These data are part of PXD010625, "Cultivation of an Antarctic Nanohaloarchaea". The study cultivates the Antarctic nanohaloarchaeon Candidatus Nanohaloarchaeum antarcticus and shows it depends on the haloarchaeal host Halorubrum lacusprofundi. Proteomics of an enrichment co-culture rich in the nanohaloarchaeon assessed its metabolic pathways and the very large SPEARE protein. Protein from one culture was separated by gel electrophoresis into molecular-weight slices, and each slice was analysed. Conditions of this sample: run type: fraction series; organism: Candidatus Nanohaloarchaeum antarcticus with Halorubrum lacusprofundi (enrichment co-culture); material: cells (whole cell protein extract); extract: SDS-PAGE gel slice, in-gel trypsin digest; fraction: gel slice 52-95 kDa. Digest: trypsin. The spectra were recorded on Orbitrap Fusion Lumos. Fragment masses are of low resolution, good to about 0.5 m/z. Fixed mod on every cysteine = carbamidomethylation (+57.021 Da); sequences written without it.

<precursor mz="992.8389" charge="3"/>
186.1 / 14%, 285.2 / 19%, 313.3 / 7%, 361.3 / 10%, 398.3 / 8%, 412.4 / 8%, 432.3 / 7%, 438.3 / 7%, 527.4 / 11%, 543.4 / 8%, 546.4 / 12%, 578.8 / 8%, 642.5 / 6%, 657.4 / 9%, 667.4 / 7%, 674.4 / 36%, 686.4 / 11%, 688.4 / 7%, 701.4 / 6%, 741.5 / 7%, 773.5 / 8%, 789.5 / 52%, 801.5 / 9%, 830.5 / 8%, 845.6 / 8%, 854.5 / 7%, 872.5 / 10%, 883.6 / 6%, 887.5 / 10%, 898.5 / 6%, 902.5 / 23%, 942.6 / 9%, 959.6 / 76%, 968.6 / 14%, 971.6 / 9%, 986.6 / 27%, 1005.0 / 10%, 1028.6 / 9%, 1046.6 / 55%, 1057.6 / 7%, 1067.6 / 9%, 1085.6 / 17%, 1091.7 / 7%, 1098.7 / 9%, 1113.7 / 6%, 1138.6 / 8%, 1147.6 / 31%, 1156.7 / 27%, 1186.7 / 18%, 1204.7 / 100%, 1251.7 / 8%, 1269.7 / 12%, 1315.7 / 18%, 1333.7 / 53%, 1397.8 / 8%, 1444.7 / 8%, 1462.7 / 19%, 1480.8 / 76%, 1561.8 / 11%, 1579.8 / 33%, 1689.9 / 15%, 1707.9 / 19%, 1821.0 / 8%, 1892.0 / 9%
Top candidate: GQVLESSEGVVAIQVFEGTSGIDQNASVR (0.99)
Modified residues: none
Calculated monoisotopic mass: 2975.4836 Da
Error: +3.8 ppm
Backbone bonds with an ion: 24 of 28
Measured neutral mass: 2975.495 Da
Ions assigned:
186.1 / 14% = b2+, 285.2 / 19% = b3+, 313.3 / 7% = unknown, 361.3 / 10% = y3+, 398.3 / 8% = b4+, 412.4 / 8% = unknown, 432.3 / 7% = y4+, 438.3 / 7% = unknown, 527.4 / 11% = b5+, 543.4 / 8% = b11++, 546.4 / 12% = y5+, 578.8 / 8% = b12++, 642.5 / 6% = unknown, 657.4 / 9% = y6-NH3+, 667.4 / 7% = y13++, 674.4 / 36% = y6+, 686.4 / 11% = unknown, 688.4 / 7% = unknown, 701.4 / 6% = b7+, 741.5 / 7% = unknown, 773.5 / 8% = unknown, 789.5 / 52% = y7+, 801.5 / 9% = unknown, 830.5 / 8% = b8+, 845.6 / 8% = y16-H2O++, 854.5 / 7% = y16++, 872.5 / 10% = unknown, 883.6 / 6% = unknown, 887.5 / 10% = b9+, 898.5 / 6% = unknown, 902.5 / 23% = y8+, 942.6 / 9% = y9-NH3+, 959.6 / 76% = y9+, 968.6 / 14% = b10-H2O+, 971.6 / 9% = unknown, 986.6 / 27% = b10+, 1005.0 / 10% = unknown, 1028.6 / 9% = y10-H2O+, 1046.6 / 55% = y10+, 1057.6 / 7% = a11+, 1067.6 / 9% = b11-H2O+, 1085.6 / 17% = b11+, 1091.7 / 7% = unknown, 1098.7 / 9% = unknown, 1113.7 / 6% = unknown, 1138.6 / 8% = y22++ or b12-H2O+, 1147.6 / 31% = y11+, 1156.7 / 27% = b12+, 1186.7 / 18% = y12-H2O+, 1204.7 / 100% = y12+, 1251.7 / 8% = b13-H2O+, 1269.7 / 12% = b13+, 1315.7 / 18% = y13-H2O+, 1333.7 / 53% = y13+, 1397.8 / 8% = b14+, 1444.7 / 8% = unknown, 1462.7 / 19% = y14-H2O+, 1480.8 / 76% = y14+, 1561.8 / 11% = y15-H2O+, 1579.8 / 33% = y15+, 1689.9 / 15% = y16-H2O+, 1707.9 / 19% = y16+, 1821.0 / 8% = y17+, 1892.0 / 9% = y18+